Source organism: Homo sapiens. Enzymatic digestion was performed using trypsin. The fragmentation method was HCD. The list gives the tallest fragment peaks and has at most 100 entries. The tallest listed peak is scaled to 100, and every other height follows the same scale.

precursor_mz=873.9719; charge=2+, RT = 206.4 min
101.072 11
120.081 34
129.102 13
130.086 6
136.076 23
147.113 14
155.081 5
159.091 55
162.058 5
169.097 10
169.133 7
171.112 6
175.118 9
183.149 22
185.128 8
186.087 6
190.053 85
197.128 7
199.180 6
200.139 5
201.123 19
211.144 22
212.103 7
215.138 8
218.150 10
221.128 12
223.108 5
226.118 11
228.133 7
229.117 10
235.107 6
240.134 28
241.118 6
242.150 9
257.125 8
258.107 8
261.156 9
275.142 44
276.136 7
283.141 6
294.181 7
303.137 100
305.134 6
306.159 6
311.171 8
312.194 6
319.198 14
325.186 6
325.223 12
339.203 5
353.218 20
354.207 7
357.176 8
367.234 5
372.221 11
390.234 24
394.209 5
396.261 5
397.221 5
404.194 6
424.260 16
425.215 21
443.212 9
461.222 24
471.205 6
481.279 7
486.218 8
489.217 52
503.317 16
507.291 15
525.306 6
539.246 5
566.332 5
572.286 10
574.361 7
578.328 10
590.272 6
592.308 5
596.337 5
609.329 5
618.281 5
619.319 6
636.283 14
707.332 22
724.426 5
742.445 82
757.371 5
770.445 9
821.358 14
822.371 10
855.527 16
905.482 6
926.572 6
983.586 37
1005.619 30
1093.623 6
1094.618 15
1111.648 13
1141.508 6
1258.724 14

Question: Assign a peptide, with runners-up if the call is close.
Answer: [+42.0106]-M[+15.9949]LWFQGAIPAAIATAK 0.99

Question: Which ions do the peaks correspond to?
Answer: immonium Q at 101.072, immonium F at 120.081, y1-H2O at 129.102, y1-NH3 at 130.086, y1 at 147.113, immonium W at 159.091, a1 at 162.058, int. PA at 169.097, int. IP-CO at 183.149, int. AI at 185.128, int. QG at 186.087, b1 at 190.053, y2-H2O at 200.139, y2-NH3 at 201.123, int. IP at 211.144, y2 at 218.150, int. PAA at 240.134, int. GAI at 242.150, int. QGA at 257.125, a2 at 275.142, int. FQ at 276.136, b2 at 303.137, y3 at 319.198, int. GAIP at 339.203, int. AIPA at 353.218, y4-H2O at 372.221, y4 at 390.234, int. FQGA at 404.194, b3-CH4SO at 425.215, a3 at 461.222, b3-H2O at 471.205, b3 at 489.217, y5 at 503.317, int. PAAIAT at 525.306, b4-CH4SO at 572.286, y6 at 574.361, b4 at 636.283, y8 at 742.445, b6-CH4SO at 757.371, b6 at 821.358, y9 at 855.527, y10 at 926.572, y11 at 983.586, y12-NH3 at 1094.618, y12 at 1111.648, y13 at 1258.724

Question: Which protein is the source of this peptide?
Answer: UBX domain-containing protein 4 (UBXN4, Q92575), residues 1 to 16.